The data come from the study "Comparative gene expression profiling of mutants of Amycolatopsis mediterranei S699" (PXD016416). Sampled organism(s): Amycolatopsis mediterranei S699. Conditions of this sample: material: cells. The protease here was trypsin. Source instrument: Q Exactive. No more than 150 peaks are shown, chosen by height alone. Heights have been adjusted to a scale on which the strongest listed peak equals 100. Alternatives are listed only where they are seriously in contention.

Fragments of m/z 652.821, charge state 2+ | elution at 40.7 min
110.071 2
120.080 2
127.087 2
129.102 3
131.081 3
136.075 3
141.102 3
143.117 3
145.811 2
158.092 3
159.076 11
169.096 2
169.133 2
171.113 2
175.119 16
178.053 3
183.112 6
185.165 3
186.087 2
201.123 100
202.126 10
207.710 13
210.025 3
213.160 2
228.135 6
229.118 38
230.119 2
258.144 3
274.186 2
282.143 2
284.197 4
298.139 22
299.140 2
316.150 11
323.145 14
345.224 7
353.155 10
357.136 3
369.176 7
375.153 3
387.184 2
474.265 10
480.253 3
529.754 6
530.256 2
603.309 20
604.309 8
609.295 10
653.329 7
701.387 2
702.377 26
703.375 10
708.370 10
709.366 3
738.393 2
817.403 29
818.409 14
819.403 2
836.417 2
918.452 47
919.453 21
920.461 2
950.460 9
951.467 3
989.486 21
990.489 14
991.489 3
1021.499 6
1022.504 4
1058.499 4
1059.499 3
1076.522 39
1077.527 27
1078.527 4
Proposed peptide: DLSATDVEEAVR [0.99]
PTMs: none; Chemical formula: C53H89N15O23; Share of listed intensity explained: 78%; Protein match: Threonine aldolase (RAM_46545, A0A9R0UE97); Location: 323-334; Organism: Amycolatopsis mediterranei
Annotation:
201.123 → a2+
918.452 → y8+
1076.522 → y10+
229.118 → b2+
817.403 → y7+
1077.527 → y10+ iso1
702.377 → y6+
298.139 → b3-H2O+
919.453 → y8+ iso1
989.486 → y9+
603.309 → y5+
175.119 → y1+
818.409 → y7+ iso1
990.489 → y9+ iso1
316.150 → b3+
159.076 → internal-SA
202.126 → a2+ iso1
474.265 → y4+
703.375 → y6+ iso1
604.309 → y5+ iso1
369.176 → b4-H2O+
345.224 → y3+
529.754 → y10-H2O++
1078.527 → y10+ iso2
1058.499 → y10-H2O+
131.081 → internal-SA-CO
158.092 → y1-NH3+
1059.499 → y10-H2O+ iso1
143.117 → internal-AV-CO
991.489 → y9+ iso2
375.153 → internal-SATD
299.140 → b3-H2O+ iso1
387.184 → b4+
274.186 → y2+
920.461 → y8+ iso2
530.256 → y10-H2O++ iso1
230.119 → b2+ iso1
171.113 → internal-AV